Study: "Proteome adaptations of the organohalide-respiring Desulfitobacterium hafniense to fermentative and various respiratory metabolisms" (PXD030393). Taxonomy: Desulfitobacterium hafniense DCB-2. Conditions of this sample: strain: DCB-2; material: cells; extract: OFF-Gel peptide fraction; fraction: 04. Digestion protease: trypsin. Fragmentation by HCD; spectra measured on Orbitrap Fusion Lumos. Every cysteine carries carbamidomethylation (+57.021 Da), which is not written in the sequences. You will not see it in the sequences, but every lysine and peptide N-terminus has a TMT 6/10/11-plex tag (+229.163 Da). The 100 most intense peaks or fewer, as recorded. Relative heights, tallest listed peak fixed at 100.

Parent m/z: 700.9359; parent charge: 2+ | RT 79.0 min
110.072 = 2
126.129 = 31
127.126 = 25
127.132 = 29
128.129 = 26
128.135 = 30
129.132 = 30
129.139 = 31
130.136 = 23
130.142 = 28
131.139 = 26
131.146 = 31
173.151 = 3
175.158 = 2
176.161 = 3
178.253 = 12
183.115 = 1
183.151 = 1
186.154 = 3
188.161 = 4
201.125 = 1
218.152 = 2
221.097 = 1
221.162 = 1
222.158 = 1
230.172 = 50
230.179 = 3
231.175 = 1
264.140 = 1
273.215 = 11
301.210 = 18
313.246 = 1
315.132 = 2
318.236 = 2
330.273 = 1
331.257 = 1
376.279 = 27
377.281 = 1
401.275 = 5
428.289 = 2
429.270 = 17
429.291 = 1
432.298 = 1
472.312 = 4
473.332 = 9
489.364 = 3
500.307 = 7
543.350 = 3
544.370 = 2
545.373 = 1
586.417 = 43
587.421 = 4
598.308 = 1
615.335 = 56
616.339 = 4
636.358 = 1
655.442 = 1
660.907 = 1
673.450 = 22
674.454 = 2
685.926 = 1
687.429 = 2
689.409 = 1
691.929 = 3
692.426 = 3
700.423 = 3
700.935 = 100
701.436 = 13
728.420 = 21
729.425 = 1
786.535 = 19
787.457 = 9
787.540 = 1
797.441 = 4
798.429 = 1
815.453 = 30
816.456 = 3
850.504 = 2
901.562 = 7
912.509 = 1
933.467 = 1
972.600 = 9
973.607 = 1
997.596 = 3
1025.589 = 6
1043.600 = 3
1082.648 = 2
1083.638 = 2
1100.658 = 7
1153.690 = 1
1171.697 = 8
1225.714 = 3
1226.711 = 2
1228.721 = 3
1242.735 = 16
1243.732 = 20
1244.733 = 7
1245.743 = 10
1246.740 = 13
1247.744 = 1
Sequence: AQADLSPLK [confident, 99%]
Formula: C57[13C]8H111N13[15N]2O18
Calculated mass: 1399.8441 Da
Backbone bonds with an ion: 8 of 8
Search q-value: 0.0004
Peak labels:
* 126.129 = reporter
* 127.126 = reporter
* 127.132 = reporter
* 128.129 = reporter
* 128.135 = reporter
* 129.132 = reporter
* 129.139 = reporter
* 130.136 = reporter
* 130.142 = reporter
* 131.139 = reporter
* 131.146 = reporter
* 183.115 = internal LS-H2O
* 201.125 = internal LS
* 230.172 = whole tag
* 231.175 = whole tag M+1
* 273.215 = a1
* 301.210 = b1
* 315.132 = internal QAD
* 376.279 = y1
* 377.281 = y1 M+1
* 401.275 = a2
* 429.270 = b2
* 472.312 = a3
* 489.364 = y2
* 500.307 = b3
* 586.417 = y3
* 587.421 = y3 M+1
* 598.308 = b4-NH3
* 615.335 = b4
* 616.339 = b4 M+1
* 655.442 = y4-H2O
* 673.450 = y4
* 674.454 = y4 M+1
* 691.929 = parent-H2O^2
* 692.426 = parent-H2O^2 M+1
* 700.423 = a5
* 700.935 = parent^2
* 701.436 = parent^2 M+1
* 728.420 = b5
* 729.425 = b5 M+1
* 786.535 = y5
* 787.457 = a6
* 787.540 = y5 M+1
* 797.441 = b6-H2O
* 798.429 = b6-NH3
* 815.453 = b6
* 816.456 = b6 M+1
* 901.562 = y6
* 912.509 = b7
* 972.600 = y7
* 973.607 = y7 M+1
* 997.596 = a8
* 1025.589 = b8
* 1082.648 = y8-H2O
* 1100.658 = y8